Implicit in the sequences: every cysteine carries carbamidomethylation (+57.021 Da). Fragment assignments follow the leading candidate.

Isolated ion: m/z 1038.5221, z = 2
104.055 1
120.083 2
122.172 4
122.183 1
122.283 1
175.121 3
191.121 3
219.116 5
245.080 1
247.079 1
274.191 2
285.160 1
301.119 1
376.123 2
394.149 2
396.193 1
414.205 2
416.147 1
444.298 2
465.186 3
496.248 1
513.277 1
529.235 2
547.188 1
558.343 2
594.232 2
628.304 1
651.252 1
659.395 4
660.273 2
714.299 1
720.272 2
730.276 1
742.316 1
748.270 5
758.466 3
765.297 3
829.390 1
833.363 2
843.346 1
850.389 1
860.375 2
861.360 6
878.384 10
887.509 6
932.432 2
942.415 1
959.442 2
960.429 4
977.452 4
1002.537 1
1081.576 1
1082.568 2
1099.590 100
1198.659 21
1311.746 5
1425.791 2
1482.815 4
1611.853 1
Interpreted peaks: 104.055 immonium M | 120.083 immonium F | 175.121 y1 | 191.121 a2 | 219.116 b2 | 245.080 int. DE | 247.079 int. MD | 274.191 y2 | 285.160 int. GNL | 301.119 int. EGN | 376.123 int. MDE | 394.149 int. FMD | 414.205 int. EGNL | 416.147 int. DEGN | 444.298 y4 | 465.186 b4 | 558.343 y5 | 594.232 b5 | 651.252 b6 | 659.395 y6 | 748.270 b7-NH3 | 758.466 y7 | 765.297 b7 | 850.389 a8 | 860.375 b8-H2O | 861.360 b8-NH3 | 878.384 b8 | 887.509 y8 | 959.442 b9-H2O | 960.429 b9-NH3 | 977.452 b9 | 1002.537 y9 | 1081.576 y10-H2O | 1082.568 y10-NH3 | 1099.590 y10 | 1198.659 y11 | 1311.746 y12 | 1425.791 y13 | 1482.815 y14 | 1611.853 y15
Ranking:
- AFMDEGNLVPDEVTNGIVR (confident, 99%)
Mods: none; Chemical formula: C89H142N24O31S; Monoisotopic mass: 2074.9994 Da; Precursor mass error: +14.6 ppm; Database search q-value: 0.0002; Protein's organism: Brochothrix thermosphacta; Residues whose order the peaks leave open: A1-F2, M3-D4, G16-I17

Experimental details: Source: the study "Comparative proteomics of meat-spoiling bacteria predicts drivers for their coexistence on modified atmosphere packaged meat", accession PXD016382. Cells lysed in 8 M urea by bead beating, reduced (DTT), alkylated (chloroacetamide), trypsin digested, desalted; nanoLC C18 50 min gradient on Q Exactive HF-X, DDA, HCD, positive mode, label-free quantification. Conditions of this sample: material: bacterial cells; medium: meat simulation medium; time: exponential growth phase. Peptides were produced with trypsin as the protease. Peptides were fragmented with HCD and the spectra were recorded on Q Exactive HF-X.